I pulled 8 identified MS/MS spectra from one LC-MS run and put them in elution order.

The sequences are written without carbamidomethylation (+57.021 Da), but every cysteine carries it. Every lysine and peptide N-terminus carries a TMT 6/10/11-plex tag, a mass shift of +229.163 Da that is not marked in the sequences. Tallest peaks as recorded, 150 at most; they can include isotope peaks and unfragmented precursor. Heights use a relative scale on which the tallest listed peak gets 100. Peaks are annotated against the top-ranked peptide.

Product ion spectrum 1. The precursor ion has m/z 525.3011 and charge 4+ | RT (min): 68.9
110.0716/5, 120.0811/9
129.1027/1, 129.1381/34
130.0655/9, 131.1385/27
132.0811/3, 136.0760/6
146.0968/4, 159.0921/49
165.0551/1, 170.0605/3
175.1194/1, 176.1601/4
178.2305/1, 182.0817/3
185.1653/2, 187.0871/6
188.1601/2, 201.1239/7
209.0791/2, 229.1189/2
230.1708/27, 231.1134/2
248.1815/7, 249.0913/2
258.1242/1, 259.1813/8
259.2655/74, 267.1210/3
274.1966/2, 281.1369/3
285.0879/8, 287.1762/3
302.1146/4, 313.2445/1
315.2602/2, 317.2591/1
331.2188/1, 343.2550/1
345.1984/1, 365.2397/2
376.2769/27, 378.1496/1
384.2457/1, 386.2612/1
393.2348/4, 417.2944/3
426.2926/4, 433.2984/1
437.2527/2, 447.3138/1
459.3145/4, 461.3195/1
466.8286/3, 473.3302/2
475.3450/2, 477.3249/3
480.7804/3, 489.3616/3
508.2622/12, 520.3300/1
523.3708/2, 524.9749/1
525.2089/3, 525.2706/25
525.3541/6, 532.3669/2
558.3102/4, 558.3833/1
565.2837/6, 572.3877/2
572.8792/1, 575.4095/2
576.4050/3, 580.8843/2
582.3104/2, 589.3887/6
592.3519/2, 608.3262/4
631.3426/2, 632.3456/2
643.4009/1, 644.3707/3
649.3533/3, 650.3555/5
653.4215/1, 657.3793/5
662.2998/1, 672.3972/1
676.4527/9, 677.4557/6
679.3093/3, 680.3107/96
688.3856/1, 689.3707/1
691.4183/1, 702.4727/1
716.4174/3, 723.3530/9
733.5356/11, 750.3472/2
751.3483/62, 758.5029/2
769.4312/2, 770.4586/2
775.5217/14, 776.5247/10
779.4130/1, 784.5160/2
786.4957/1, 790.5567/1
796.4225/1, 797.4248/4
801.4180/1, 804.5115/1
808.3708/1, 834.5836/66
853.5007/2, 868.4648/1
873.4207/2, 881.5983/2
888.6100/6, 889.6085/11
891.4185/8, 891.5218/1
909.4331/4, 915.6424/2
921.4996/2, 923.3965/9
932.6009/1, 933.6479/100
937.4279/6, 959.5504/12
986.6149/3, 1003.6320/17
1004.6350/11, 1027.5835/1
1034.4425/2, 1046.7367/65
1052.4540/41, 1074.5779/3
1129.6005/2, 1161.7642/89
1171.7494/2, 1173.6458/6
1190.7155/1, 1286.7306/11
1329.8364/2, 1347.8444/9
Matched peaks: y1 (376.2769), y2 (733.5356), y3 (834.5836), y4 (933.6479), y5 (1046.7367), y6 (1161.7642), y7 (1347.8444), b1 (393.2348), b2 (508.2622), b3 (565.2837), b4 (680.3107), b5 (751.3483), b6 (937.4279), b7 (1052.4540), y4-H2O (915.6424), y7-H2O (1329.8364), b4-H2O (662.2998), b7-H2O (1034.4425), a1 (365.2397), a5 (723.3530), a6 (909.4331), int. VT (201.1239), int. DI (229.1189), int. AW (258.1242), int. WD (302.1146), int. TK (459.3145), int. VTK (558.3833), imm(Y) (136.0760), imm(W) (159.0921), tag ion (230.1708), reporter ion (129.1381), reporter ion (131.1385)
ID: YDGDAWDIVTKK (prob. 0.99)
Calculated monoisotopic mass: 2097.1715 Da | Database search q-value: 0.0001 | Order not shown by the fragments: none

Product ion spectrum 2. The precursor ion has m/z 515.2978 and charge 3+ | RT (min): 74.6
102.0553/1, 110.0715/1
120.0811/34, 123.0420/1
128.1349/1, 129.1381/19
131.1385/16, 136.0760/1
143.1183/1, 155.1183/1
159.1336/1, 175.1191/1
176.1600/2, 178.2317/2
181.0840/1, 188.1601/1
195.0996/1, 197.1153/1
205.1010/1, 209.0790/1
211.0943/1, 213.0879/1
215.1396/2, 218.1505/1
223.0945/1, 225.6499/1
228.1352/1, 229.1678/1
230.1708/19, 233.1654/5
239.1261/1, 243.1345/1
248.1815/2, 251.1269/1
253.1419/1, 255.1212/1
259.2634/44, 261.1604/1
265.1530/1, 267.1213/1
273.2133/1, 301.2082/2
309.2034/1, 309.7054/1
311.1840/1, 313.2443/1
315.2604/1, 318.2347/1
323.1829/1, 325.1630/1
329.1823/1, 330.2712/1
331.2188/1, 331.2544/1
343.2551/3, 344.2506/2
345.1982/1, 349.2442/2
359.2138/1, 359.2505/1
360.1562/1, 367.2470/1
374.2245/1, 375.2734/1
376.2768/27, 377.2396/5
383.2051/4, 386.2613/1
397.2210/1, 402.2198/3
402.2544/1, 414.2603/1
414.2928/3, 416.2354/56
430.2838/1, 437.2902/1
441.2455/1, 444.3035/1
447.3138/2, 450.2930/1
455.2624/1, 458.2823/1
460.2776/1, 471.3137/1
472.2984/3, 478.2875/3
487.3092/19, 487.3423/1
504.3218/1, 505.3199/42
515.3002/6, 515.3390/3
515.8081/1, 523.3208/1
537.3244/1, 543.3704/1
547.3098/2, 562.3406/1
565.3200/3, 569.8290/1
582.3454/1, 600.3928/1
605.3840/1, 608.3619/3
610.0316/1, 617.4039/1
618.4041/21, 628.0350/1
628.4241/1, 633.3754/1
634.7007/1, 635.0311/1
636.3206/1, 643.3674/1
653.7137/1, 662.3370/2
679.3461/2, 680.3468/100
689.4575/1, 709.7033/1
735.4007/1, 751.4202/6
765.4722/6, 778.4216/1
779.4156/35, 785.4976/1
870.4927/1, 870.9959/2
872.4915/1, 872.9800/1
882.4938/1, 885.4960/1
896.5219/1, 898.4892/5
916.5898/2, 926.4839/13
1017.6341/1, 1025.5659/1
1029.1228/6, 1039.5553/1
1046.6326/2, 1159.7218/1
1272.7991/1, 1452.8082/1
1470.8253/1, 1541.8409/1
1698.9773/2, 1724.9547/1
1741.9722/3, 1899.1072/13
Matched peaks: y1 (376.2768), y2 (505.3199), y3 (618.4041), y3^2 (309.7054), y4 (765.4722), b1 (377.2396), b2 (478.2875), b3 (565.3200), b4 (680.3468), b5 (779.4156), b6 (926.4839), y1-NH3 (359.2505), y2-H2O (487.3092), y3-H2O (600.3928), b2-H2O (460.2776), b3-H2O (547.3098), b4-H2O (662.3370), a1 (349.2442), a2 (450.2930), a3 (537.3244), a5 (751.4202), a6 (898.4892), precursor^3 (515.3002), int. LE-CO (215.1396), int. FL-CO (233.1654), int. LE (243.1345), int. FL (261.1604), imm(E) (102.0553), imm(F) (120.0811), tag ion (230.1708), reporter ion (128.1349), reporter ion (129.1381), reporter ion (131.1385)
ID: FTSDVFLEK (prob. 0.99)
Calculated monoisotopic mass: 1542.8699 Da | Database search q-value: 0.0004 | Order not shown by the fragments: none

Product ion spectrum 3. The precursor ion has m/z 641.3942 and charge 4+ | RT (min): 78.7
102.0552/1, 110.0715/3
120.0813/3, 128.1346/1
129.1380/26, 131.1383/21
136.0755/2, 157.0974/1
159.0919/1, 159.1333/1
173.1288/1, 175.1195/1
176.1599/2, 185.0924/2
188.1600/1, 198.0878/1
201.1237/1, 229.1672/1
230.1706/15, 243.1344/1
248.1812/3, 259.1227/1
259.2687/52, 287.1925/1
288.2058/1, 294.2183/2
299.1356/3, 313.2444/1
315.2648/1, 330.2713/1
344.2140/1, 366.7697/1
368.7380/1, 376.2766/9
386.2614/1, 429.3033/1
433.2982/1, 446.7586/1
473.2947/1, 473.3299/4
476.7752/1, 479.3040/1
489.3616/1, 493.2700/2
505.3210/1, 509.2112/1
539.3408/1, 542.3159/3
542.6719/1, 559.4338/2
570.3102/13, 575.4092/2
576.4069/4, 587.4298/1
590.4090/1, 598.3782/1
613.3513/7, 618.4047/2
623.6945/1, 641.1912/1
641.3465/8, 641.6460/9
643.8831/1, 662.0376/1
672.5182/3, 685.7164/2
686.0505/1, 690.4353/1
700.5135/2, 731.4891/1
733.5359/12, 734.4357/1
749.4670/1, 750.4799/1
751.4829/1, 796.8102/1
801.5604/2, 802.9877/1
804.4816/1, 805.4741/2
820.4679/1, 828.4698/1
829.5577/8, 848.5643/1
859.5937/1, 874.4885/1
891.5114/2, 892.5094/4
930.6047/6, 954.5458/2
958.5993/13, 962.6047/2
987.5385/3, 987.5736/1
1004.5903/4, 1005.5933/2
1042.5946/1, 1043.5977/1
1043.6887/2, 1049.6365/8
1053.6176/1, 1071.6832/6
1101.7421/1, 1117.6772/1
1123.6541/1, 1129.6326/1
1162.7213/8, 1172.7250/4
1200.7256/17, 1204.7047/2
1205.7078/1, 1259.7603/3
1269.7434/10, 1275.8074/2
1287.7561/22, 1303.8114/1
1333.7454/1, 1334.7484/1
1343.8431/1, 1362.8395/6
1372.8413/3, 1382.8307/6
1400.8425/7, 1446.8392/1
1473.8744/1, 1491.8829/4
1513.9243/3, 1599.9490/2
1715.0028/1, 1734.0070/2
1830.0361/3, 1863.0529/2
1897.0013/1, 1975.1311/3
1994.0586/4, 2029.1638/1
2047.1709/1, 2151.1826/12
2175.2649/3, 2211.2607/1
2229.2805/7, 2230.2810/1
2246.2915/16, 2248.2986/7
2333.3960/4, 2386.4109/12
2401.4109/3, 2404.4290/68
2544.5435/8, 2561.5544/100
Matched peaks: y1 (376.2766), y2 (733.5359), y3 (848.5643), y4 (962.6047), y5 (1049.6365), y6 (1162.7213), y7 (1275.8074), y8 (1362.8395), y9 (1491.8829), y10^2 (802.9877), y11 (1734.0070), y12 (1863.0529), b1 (587.4298), b1^2 (294.2183), b2 (700.5135), b3 (829.5577), b4 (958.5993), b5 (1071.6832), b6 (1200.7256), b7 (1287.7561), b8 (1400.8425), b9 (1513.9243), b11 (1715.0028), b12 (1830.0361), y4-NH3^2 (473.2947), y9-H2O (1473.8744), b7-H2O (1269.7434), b8-H2O (1382.8307), a1 (559.4338), a2 (672.5182), a3 (801.5604), a4 (930.6047), a5 (1043.6887), a6 (1172.7250), a7 (1259.7603), a8 (1372.8413), imm(E) (102.0552), tag ion (230.1706), reporter ion (128.1346), reporter ion (129.1380), reporter ion (131.1383)
ID: KIEELESILSNDKK (prob. 0.99)
Calculated monoisotopic mass: 2561.5451 Da | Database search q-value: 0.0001 | Order not shown by the fragments: none

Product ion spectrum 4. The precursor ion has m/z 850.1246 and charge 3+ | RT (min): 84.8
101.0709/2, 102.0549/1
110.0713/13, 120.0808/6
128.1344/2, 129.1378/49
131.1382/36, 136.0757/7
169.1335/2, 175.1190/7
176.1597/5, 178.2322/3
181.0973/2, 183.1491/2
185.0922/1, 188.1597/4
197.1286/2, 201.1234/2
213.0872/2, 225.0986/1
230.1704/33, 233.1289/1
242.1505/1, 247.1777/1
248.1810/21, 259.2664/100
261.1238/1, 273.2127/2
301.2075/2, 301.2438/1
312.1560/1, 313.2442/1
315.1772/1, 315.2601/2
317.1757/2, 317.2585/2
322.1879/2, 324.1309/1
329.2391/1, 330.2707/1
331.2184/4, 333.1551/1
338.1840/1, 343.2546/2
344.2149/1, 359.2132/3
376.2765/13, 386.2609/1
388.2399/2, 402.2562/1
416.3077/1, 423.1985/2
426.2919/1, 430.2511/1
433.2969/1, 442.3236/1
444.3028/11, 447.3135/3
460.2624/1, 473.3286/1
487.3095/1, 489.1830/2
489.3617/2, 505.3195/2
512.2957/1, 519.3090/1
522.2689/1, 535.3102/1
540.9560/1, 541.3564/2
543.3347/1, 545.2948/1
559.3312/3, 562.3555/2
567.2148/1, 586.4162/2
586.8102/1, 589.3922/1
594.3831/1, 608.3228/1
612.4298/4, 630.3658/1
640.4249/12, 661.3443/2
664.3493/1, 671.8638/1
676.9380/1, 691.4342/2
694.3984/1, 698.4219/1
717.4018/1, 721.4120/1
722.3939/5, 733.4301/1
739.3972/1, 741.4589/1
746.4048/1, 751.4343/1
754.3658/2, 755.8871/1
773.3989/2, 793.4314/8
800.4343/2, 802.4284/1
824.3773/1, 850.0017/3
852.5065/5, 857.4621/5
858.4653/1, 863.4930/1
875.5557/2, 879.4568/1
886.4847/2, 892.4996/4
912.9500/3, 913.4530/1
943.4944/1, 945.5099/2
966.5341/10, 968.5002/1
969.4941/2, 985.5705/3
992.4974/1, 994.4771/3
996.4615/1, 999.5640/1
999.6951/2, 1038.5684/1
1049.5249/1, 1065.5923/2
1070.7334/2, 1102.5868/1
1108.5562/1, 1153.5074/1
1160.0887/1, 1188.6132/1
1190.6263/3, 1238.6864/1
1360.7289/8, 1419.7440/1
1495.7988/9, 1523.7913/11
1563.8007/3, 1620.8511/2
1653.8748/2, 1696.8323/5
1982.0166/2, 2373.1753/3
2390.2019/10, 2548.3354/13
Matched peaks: y1 (376.2765), y2 (562.3555), y5 (985.5705), y10^2 (802.4284), b1 (359.2132), b2 (430.2511), b3 (543.3347), b4 (630.3658), b5 (717.4018), b7 (945.5099), b12 (1563.8007), y7-H2O (1238.6864), b12-H2O^2 (773.3989), a1 (331.2184), a2 (402.2562), imm(E) (102.0549), imm(F) (120.0808), imm(Y) (136.0757), tag ion (230.1704), reporter ion (128.1344), reporter ion (129.1378), reporter ion (131.1382)
ID: EAISSIDSPYRDFYIWK (prob. 0.90)
Calculated monoisotopic mass: 2547.3415 Da | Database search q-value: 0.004 | Order not shown by the fragments: I6-D7, S8-D12, F13-I15

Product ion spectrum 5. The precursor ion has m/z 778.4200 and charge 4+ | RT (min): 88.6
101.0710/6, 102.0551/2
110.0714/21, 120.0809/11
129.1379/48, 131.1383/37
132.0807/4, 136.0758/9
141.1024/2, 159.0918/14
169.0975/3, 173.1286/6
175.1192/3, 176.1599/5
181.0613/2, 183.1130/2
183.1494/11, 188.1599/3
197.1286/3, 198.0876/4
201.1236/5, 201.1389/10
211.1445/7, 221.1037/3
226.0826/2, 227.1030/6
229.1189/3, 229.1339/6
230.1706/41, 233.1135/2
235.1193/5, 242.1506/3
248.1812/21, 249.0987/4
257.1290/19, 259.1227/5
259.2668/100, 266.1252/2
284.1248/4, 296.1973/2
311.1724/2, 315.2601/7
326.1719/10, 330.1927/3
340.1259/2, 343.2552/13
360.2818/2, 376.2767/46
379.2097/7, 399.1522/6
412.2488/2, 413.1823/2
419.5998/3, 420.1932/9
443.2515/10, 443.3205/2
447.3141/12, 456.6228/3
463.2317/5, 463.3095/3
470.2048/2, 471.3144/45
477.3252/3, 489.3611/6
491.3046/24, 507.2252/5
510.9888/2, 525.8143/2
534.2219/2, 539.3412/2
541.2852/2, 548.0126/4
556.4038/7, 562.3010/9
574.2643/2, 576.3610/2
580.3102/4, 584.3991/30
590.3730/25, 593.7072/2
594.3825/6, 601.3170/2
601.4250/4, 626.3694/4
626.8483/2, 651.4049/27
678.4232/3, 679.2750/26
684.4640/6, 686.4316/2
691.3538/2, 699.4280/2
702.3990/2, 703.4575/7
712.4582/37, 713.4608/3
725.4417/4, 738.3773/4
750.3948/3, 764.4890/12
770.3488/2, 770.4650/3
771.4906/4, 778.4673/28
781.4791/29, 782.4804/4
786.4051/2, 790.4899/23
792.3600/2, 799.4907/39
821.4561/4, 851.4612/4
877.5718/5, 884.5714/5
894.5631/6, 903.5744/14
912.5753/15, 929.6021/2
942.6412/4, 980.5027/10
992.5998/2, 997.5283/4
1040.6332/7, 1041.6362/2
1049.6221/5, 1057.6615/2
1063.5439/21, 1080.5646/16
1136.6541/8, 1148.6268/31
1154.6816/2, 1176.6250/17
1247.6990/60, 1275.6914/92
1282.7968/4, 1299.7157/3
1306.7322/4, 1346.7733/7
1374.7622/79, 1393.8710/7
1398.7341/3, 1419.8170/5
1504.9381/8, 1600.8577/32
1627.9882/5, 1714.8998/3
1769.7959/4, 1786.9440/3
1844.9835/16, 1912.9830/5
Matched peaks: y1 (376.2767), y2 (491.3046), y3 (590.3730), y4 (703.4575), y5 (790.4899), y6 (903.5744), b4 (601.3170), b5 (738.3773), b6 (851.4612), b7 (980.5027), y4-NH3 (686.4316), b8-CH4SO (1063.5439), b9-CH4SO (1176.6250), b10-CH4SO (1275.6914), b11-CH4SO (1374.7622), b13-CH4SO (1600.8577), b14-CH4SO (1786.9440), imm(E) (102.0551), imm(H) (110.0714), imm(W) (159.0918), tag ion (230.1706), reporter ion (129.1379), reporter ion (131.1383)
ID: AGNEHLEM(ox)IVVPEWGSNVISLVDK (prob. 0.90)
Calculated monoisotopic mass: 3109.6524 Da | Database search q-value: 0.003 | Order not shown by the fragments: A1-E4, M8-V18

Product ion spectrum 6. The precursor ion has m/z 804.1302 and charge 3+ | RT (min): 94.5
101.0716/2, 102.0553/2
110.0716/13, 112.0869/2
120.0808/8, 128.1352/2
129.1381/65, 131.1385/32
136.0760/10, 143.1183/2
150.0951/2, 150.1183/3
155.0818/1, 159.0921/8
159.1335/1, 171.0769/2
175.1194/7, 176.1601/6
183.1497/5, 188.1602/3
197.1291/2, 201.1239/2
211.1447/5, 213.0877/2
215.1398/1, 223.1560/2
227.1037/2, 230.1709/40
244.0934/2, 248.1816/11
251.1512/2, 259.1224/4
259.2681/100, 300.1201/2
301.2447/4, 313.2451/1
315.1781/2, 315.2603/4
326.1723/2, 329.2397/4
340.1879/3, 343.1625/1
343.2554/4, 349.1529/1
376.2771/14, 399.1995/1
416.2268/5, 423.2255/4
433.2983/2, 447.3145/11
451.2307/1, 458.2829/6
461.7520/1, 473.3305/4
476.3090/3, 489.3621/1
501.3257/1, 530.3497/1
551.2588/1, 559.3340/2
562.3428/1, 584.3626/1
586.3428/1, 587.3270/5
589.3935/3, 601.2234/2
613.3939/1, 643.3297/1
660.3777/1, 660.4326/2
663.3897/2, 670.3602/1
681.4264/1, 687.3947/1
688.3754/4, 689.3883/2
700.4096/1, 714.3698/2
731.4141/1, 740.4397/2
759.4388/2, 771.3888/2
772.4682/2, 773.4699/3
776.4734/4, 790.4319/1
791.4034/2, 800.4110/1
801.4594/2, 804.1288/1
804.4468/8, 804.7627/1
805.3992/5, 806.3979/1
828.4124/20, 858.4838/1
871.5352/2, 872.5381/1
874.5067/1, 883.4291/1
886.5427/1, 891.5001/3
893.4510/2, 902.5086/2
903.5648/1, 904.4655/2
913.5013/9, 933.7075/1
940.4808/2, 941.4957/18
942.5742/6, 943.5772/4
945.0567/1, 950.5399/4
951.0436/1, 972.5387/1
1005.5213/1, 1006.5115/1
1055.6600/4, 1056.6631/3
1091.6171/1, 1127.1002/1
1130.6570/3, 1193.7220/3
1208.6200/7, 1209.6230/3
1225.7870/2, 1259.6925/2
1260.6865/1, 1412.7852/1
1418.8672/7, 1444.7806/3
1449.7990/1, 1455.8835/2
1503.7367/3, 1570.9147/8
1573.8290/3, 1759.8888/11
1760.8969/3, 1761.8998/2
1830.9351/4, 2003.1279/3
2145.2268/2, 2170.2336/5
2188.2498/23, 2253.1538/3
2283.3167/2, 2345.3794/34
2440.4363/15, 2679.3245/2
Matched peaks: y1 (376.2771), y2 (447.3145), y3 (562.3428), y4 (663.3897), y5 (776.4734), y6 (891.5001), y8^2 (681.4264), b1 (343.2554), b2 (458.2829), b3 (587.3270), b4 (688.3754), b5 (801.4594), b6 (902.5086), b11^2 (874.5067), b4-H2O (670.3602), b9-CH4SO (1455.8835), b10-CH4SO (1570.9147), a1 (315.2603), a3 (559.3340), a4 (660.3777), precursor^3 (804.1288), imm(E) (102.0553), tag ion (230.1709), reporter ion (128.1352), reporter ion (129.1381), reporter ion (131.1385)
ID: LDETLTM(ox)LKDLTDAK (prob. 0.90)
Calculated monoisotopic mass: 2409.3645 Da | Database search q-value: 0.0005 | Order not shown by the fragments: L8-K9

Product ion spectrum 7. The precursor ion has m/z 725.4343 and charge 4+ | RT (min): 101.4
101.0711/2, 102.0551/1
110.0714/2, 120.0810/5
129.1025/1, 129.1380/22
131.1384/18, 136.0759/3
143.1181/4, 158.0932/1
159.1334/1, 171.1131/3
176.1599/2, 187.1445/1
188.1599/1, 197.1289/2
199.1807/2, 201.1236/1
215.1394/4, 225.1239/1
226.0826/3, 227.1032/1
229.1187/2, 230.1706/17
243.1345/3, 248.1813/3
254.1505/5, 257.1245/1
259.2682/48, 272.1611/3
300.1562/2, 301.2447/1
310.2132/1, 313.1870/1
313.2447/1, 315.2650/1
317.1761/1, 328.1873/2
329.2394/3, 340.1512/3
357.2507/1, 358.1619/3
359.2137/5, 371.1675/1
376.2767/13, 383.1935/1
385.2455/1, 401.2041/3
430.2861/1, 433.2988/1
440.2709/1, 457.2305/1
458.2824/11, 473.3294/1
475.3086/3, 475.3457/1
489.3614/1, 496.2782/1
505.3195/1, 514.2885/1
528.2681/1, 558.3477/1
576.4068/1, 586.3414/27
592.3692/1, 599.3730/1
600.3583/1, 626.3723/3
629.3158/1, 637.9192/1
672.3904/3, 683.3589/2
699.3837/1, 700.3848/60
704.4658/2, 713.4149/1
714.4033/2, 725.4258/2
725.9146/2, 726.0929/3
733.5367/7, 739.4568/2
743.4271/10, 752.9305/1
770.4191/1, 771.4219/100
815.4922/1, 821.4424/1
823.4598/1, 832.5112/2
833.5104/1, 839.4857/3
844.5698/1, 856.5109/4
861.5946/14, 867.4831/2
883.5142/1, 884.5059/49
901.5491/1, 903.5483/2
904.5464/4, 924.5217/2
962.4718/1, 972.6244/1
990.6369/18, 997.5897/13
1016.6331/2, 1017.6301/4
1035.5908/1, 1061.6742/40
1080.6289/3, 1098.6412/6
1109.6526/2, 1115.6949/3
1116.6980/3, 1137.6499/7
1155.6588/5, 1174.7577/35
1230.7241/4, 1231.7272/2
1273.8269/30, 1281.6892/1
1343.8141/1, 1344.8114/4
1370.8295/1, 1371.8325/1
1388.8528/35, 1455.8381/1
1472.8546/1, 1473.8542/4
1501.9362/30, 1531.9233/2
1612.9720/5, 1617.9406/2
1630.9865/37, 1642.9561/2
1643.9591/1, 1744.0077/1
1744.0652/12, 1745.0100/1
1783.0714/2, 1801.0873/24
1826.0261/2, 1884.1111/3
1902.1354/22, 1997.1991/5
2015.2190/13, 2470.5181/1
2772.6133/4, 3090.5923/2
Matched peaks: y1 (376.2767), y2 (733.5367), y3 (861.5946), y4 (990.6369), y5 (1061.6742), y6 (1174.7577), y7 (1273.8269), y8 (1388.8528), y9 (1501.9362), y10 (1630.9865), y11 (1744.0652), y12 (1801.0873), y13 (1902.1354), y14 (2015.2190), b1 (359.2137), b2 (458.2824), b3 (586.3414), b4 (700.3848), b5 (771.4219), b6 (884.5059), b7 (997.5897), b8 (1098.6412), b9 (1155.6588), y3-NH3 (844.5698), y4-H2O (972.6244), y10-H2O (1612.9720), y12-H2O (1783.0714), y13-H2O (1884.1111), y14-H2O (1997.1991), b2-H2O (440.2709), b4-NH3 (683.3589), b6-NH3 (867.4831), b8-H2O (1080.6289), b9-H2O (1137.6499), a2 (430.2861), a3 (558.3477), a4 (672.3904), a5 (743.4271), a6 (856.5109), int. GI-CO (143.1181), int. GI (171.1131), int. LT-CO (187.1445), int. LT-H2O (197.1289), int. LD-CO (201.1236), int. LT (215.1394), int. IE-H2O (225.1239), int. LD (229.1187), int. IE (243.1345), int. LTG-H2O (254.1505), int. LTG (272.1611), int. GIE (300.1562), int. LDV (328.1873), int. ELD-H2O (340.1512), int. ELD (358.1619), int. ILTG (385.2455), int. TGIE (401.2041), int. ELDV (457.2305), imm(Q) (101.0711), imm(E) (102.0551), tag ion (230.1706), reporter ion (129.1380), reporter ion (131.1384)
ID: EVQNAILTGIELDVLAEQKK (prob. 0.99)
Calculated monoisotopic mass: 2897.7046 Da | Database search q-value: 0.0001 | Order not shown by the fragments: none

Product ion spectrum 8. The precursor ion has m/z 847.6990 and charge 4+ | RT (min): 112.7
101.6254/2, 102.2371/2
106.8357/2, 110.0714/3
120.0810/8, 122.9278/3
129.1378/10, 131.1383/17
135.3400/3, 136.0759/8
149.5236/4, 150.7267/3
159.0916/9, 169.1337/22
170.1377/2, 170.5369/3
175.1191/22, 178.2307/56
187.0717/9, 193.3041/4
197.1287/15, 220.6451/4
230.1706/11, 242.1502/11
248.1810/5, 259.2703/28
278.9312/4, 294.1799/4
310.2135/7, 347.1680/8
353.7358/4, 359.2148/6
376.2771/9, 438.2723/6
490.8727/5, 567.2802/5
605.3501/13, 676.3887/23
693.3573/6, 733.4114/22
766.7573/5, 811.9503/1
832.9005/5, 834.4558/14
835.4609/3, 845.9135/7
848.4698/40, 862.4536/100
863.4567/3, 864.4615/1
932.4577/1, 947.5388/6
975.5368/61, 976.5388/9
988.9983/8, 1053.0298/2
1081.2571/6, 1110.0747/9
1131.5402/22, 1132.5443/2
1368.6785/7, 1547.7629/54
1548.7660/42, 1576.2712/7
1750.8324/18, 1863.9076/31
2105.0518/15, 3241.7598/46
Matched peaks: y1 (175.1191), y3 (347.1680), y10 (1131.5402), y13 (1547.7629), b1 (359.2148), b3 (605.3501), b4 (676.3887), b5 (733.4114), b6 (862.4536), b7 (975.5368), a6 (834.4558), a7 (947.5388), int. PV-CO (169.1337), int. GE (187.0717), int. PV (197.1287), int. LQ (242.1502), int. PPV (294.1799), int. LPV (310.2135), int. PVLQ (438.2723), imm(F) (120.0810), imm(Y) (136.0759), tag ion (230.1706), reporter ion (129.1378), reporter ion (131.1383), int. PV-CO iso1 (170.1377), a6 iso1 (835.4609), b6 iso1 (863.4567), b6 iso2 (864.4615), b7 iso1 (976.5388), y10 iso1 (1132.5443), y13 iso1 (1548.7660)
ID: EVFAGELPVLQLLSDYPRPPVQSFEGDR (prob. 0.90)
Calculated monoisotopic mass: 3386.7713 Da | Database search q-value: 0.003 | Order not shown by the fragments: V2-F3, P8-D15, Y16-R18, P19-E25, G26-D27

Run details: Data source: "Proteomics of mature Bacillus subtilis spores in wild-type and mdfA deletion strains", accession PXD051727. The sample analysed here came from Bacillus subtilis PY79. Experimental condition: strain: PY79; material: mature spores; extract: high pH reversed-phase peptide fraction; fraction: 5. Digestion of the proteins employed trypsin. Source instrument: Orbitrap Fusion.